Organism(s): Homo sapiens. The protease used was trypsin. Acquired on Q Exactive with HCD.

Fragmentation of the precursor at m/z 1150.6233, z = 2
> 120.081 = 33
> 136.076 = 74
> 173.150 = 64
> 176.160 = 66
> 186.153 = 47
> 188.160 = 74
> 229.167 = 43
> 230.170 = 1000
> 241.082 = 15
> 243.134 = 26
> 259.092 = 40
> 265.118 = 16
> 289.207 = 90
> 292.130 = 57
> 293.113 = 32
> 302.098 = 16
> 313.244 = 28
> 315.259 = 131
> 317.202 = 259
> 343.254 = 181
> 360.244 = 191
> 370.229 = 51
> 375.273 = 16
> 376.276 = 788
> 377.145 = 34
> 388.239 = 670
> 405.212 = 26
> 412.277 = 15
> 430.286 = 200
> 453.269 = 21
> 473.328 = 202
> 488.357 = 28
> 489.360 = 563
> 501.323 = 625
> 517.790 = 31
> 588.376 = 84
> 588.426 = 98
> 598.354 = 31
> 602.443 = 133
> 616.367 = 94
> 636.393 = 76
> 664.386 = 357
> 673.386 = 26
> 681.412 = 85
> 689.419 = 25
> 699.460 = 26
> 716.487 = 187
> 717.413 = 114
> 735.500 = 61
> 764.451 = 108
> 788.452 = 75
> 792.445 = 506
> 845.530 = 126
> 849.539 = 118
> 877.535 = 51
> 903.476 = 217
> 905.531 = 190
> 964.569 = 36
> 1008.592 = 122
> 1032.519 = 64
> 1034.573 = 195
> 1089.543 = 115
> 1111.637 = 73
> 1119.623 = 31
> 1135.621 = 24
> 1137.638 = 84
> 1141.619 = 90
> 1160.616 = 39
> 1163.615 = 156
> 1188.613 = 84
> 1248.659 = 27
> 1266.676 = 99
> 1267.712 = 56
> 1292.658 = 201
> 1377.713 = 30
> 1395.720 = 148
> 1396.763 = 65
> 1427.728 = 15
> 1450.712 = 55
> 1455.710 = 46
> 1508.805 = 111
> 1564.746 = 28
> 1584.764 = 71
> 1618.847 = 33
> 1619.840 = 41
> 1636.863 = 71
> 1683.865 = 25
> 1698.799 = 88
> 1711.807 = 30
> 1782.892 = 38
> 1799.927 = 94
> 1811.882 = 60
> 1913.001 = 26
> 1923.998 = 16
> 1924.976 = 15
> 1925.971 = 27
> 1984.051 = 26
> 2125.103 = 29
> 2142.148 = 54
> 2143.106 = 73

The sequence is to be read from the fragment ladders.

The precursor at m/z 1150.6233, charge 2+, has a neutral mass of 2299.232 Da.

y series (read from the C-terminus; start 19.018, water plus a proton):
y1 376.276: +357.258 = K(+229.16)
y2 489.360: +113.084 = L/I
y3 602.443: +113.083 = L/I
y4 716.487: +114.044 = N
y5 845.530: +129.043 = E
y6 1008.592: +163.062 = Y
y7 1137.638: +129.046 = E
y8 1266.676: +129.038 = E
y9 1395.720: +129.044 = E
y10 1508.805: +113.085 = L/I
y11 1636.863: +128.058 = Q
y12 1799.927: +163.064 = Y
y13 1913.001: +113.074 = L/I
y14 1984.051: +71.050 = A
From the last y ion up to MH+: 316.19 = S with the terminal +229.16

The b ladder begins at 1.007 (a proton) and is read from the N-terminus:
b1 317.202: +316.195 = S with the terminal +229.16
b2 388.239: +71.037 = A
b3 501.323: +113.084 = L/I
b4 664.386: +163.063 = Y
b5 792.445: +128.059 = Q
b6 905.531: +113.086 = L/I
b7 1034.573: +129.042 = E
b8 1163.615: +129.042 = E
b9 1292.658: +129.043 = E
b10 1455.710: +163.052 = Y
b11 1584.764: +129.054 = E
b12 1698.799: +114.035 = N
b13 1811.882: +113.083 = L/I
b14 1924.976: +113.094 = L/I
Gap between the last b ion and the whole peptide (MH+, less water): 357.25 = K(+229.16)

Record: peptide [+229.1629]-SAIYQLEEEYENLLK[+229.1629], matched; mass 2299.235 Da, calculated. The ladders do not distinguish L from I.

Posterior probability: 99%
Annotation:
immonium Y 136.076
intact tag 230.170
internal EE-H2O 241.082
internal LE 243.134
internal EE 259.092
internal EY-CO 265.118
a1+ 289.207
internal YQ 292.130
internal EY 293.113
b1+ 317.202
a2+ 360.244
b2-H2O+ 370.229
y1+ 376.276
b2+ 388.239
internal IYQ 405.212
a3+ 473.328
y2+ 489.360
b3+ 501.323
y3+ 602.443
a4+ 636.393
b4+ 664.386
y4-NH3+ 699.460
y4+ 716.487
a5+ 764.451
b5+ 792.445
y5+ 845.530
a6+ 877.535
b6+ 905.531
y6+ 1008.592
b7+ 1034.573
y7-H2O+ 1119.623
a8+ 1135.621
y7+ 1137.638
parent-H2O++ 1141.619
b8+ 1163.615
y8-H2O+ 1248.659
y8+ 1266.676
b9+ 1292.658
y9-H2O+ 1377.713
y9+ 1395.720
a10+ 1427.728
b10+ 1455.710
y10+ 1508.805
b11+ 1584.764
y11-H2O+ 1618.847
y11-NH3+ 1619.840
y11+ 1636.863
b12+ 1698.799
y12-NH3+ 1782.892
y12+ 1799.927
b13+ 1811.882
y13+ 1913.001
b14+ 1924.976
b14+ isotope 1925.971
y14+ 1984.051